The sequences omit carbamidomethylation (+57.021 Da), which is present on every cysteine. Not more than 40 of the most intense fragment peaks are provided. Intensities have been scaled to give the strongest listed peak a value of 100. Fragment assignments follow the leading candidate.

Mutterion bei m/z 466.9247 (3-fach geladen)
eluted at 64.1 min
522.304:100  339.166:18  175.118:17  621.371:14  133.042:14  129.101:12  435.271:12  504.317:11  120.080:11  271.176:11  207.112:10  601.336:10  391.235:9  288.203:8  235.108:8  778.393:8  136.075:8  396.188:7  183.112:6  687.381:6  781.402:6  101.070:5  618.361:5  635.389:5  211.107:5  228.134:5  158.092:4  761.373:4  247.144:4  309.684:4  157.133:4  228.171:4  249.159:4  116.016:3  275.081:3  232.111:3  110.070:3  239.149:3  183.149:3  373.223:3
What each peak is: F immonium 120.080, C(cam) immonium 133.042, Y immonium 136.075, y1-17 158.092, y1 175.118, int(SF-28) 207.112, int(LN) 228.134, b2 228.171, int(SF) 235.108, y2-17 271.176, int(NC) 275.081, y2 288.203, b5^2 309.684, b3-18 373.223, b3 391.235, y3 435.271, b4 504.317, y4 522.304, b5-17 601.336, b5 618.361, y5 621.371, b6 778.393, y6 781.402
Candidate sequences:
- KVYLNCVSFLR: very high, 99%
Formula: C64H103N17O16S | Calculated mass: 1397.7489 Da | Intensity explained: 75% | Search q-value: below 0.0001 | Organism: Toxoplasma gondii

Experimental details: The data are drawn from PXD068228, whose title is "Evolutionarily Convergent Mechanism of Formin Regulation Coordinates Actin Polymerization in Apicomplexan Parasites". Biological source: Toxoplasma gondii ME49. Sample details: strain: ME49; extract: in-gel tryptic digest. Cleaved with trypsin. The spectra were recorded on Orbitrap Eclipse.